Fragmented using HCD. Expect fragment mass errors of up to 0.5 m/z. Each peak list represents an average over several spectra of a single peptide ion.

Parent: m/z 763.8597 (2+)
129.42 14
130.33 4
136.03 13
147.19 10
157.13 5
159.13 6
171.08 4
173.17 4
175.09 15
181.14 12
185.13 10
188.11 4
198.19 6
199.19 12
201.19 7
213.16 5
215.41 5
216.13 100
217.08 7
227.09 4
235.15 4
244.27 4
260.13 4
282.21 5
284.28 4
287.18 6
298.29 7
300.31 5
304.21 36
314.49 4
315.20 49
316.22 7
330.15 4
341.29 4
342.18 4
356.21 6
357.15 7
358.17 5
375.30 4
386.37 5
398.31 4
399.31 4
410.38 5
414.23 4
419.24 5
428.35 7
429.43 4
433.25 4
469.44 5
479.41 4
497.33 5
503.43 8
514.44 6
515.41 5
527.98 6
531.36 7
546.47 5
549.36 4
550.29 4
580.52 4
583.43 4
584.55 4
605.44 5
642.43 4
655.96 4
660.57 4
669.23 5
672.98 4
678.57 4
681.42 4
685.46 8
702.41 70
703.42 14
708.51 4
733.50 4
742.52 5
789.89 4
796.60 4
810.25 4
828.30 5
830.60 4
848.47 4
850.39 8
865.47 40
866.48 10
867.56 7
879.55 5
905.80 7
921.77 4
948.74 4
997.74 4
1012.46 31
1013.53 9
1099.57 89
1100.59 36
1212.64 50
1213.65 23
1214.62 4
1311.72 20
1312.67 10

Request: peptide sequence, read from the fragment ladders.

Precursor (2+) at m/z 763.8597: neutral mass 1525.705 Da.

y ladder from the C-terminus, baseline water + proton = 19.018:
y1 175.09: +156.07 = R
y2 304.21: +129.12 = E
y3 419.24: +115.03 = D
y? 605.44: +186.20 = a mass that would fit W, or A + D, or E + G, or S + V
y? 702.41: +96.97 = P
y? 865.47: +163.06 = Y
y? 1012.46: +146.99 = F
y? 1099.57: +87.11 = S
y? 1212.64: +113.07 = L/I
y? 1311.72: +99.08 = V
Step from the last y ion to MH+: 214.99 = a mass that would fit K/Q + S, or N + T

Starting from a proton (1.007), the b series reads from the N-terminus:
b2 216.13: +215.12 = a mass that would fit K/Q + S, or N + T
b3 315.20: +99.07 = V
b4 428.35: +113.15 = L/I

Putting the steps together: [215.12]VLSFYP[186.20]DER. This is not a full sequence. L stands for leucine or isoleucine, which have the same mass.

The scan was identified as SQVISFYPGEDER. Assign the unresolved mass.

Gap 215.12 -> SQ (215.091)
Gap 186.20 -> GE (186.064)
Its calculated mass is 1525.705 Da, and the precursor gives 1525.705.

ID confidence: high
Matched peaks: 136.03 = immonium Y; 157.13 = y1-18; 175.09 = y1; 188.11 = a2; 198.19 = b2-18; 199.19 = b2-17; 216.13 = b2; 298.29 = b3-17; 304.21 = y2; 315.20 = b3; 410.38 = b4-18; 419.24 = y3; 428.35 = b4; 433.25 = y7(2+); 497.33 = b5-18; 605.44 = y5; 702.41 = y6; 703.42 = y6 isotope; 848.47 = y7-17; 865.47 = y7; 866.48 = y7 isotope; 1012.46 = y8; 1013.53 = y8 isotope; 1099.57 = y9; 1100.59 = y9 isotope; 1212.64 = y10; 1213.65 = y10 isotope; 1311.72 = y11; 1312.67 = y11 isotope